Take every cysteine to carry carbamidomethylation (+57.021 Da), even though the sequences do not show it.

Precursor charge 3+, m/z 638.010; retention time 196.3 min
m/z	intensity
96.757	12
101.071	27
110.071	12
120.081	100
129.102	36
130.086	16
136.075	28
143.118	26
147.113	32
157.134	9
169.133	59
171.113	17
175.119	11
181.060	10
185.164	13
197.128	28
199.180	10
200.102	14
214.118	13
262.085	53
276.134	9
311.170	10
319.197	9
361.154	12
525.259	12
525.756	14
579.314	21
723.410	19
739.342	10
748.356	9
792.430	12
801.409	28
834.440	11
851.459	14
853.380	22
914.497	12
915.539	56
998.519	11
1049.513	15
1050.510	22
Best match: VGLKDSSNIFQYQATIK (0.90)
Mods: none | Chemical formula: C86H138N22O27 | Calculated monoisotopic mass: 1911.0102 Da | Cleavages seen: 5 of 16 | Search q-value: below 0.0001 | Order not shown by the fragments: V1-N8, Y12-I16
Fragment ions: 101.071 is Imm-Q | 120.081 is Imm-F | 129.102 is a2 | 130.086 is y1-NH3 | 136.075 is Imm-Y | 147.113 is y1 | 723.410 is y6 | 801.409 is b8 | 834.440 is y7-NH3 | 851.459 is y7 | 914.497 is b9 | 998.519 is y8

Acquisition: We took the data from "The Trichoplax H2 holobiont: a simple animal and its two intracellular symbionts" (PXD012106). The sample analysed here came from Trichoplax sp. H2. For digestion, trypsin was used. Acquisition: HCD on Q Exactive.